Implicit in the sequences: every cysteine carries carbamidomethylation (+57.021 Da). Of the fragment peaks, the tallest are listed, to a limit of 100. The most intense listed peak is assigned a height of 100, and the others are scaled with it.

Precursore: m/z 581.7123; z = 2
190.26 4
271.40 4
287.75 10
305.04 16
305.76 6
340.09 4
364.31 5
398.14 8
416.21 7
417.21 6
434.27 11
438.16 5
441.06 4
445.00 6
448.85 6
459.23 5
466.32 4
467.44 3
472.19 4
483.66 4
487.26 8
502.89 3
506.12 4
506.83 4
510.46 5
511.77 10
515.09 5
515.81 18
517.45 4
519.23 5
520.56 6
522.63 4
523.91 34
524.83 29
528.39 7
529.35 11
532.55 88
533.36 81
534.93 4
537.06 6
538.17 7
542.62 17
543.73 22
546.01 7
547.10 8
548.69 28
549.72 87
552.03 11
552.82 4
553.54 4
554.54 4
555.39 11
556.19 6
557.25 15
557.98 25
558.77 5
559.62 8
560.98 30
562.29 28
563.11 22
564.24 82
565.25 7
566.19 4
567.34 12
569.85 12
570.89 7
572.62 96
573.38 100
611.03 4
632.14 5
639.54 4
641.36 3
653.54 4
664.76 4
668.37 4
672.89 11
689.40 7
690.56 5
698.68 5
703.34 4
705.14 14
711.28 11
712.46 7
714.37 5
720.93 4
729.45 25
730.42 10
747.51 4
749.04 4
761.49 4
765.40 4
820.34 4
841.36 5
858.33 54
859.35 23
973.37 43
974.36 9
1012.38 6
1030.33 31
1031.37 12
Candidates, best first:
  RNS[+79.9663]GSFEDGN (moderate)
  RNSGS[+79.9663]FEDGN (very low)
Taxon: Mus musculus
Identified fragments for the leading candidate: 190.26 is y2, 305.04 is y3, 340.09 is b3-98, 416.21 is y4-18, 434.27 is y4, 515.81 is b9^2, 532.55 is precursor-98^2, 564.24 is b5-18 or y5-17, 572.62 is precursor-18^2, 668.37 is y6, 711.28 is b6-18, 729.45 is b6, 730.42 is b6 isotope, 841.36 is b7-17, 858.33 is b7, 859.35 is b7 isotope, 973.37 is b8, 974.36 is b8 isotope, 1012.38 is b9-18, 1030.33 is b9, 1031.37 is b9 isotope

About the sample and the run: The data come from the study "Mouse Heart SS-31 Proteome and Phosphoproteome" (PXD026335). Sample species: Mus musculus. Recorded for this sample: material: heart; extract: phosphopeptide enrichment (Fe-IMAC); method: LTQ Orbitrap Velos, CID ion trap MS/MS. Cleaved with trypsin. Fragmentation used: CID. Fragments were measured at unit resolution, so match them within 0.5 m/z.